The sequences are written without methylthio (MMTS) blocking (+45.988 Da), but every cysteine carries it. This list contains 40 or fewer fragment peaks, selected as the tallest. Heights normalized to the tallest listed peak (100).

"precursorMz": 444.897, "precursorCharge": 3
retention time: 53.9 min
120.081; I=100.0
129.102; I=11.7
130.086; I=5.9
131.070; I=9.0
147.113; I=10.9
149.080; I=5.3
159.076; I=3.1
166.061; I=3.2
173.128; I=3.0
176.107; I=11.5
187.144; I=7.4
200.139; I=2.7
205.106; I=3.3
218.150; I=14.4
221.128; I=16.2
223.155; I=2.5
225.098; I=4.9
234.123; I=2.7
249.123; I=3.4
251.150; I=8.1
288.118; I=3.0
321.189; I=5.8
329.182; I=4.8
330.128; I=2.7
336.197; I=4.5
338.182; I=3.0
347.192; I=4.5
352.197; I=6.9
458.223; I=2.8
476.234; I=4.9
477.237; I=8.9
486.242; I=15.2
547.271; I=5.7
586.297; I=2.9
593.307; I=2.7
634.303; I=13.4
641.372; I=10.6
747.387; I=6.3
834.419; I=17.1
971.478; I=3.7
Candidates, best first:
1. FTLHSISAEEAK (0.99)
Backbone bonds with an ion: 11 of 11
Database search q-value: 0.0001
Source protein: 40S ribosomal protein S4 (AXG93_2167s1280, A0A176W437)
Residues: 109-120
Organism: Marchantia polymorpha
Neutral mass: 1331.669 Da
Fragment annotation:
120.08: imm. F
129.10: y1-18
130.09: y1-17
147.11: y1
159.08: int(SA)
200.14: y2-18
218.15: y2
221.13: a2
223.16: int(LH-28)
225.10: int(HS)
249.12: b2
251.15: int(LH)
288.12: int(SAE)
329.18: y3-18
330.13: int(AEE)
338.18: int(LHS)
347.19: y3
352.20: int(TLH)
458.22: y4-18
476.23: y4
477.24: y9-18^2+
486.24: y9^2+
547.27: y5
586.30: b5
593.31: y11^2+
634.30: y6
747.39: y7
834.42: y8
971.48: y9

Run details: Organism: Marchantia polymorpha. Proteolysis: trypsin. Instrument used: Orbitrap Exploris 480. Fragmentation used: HCD.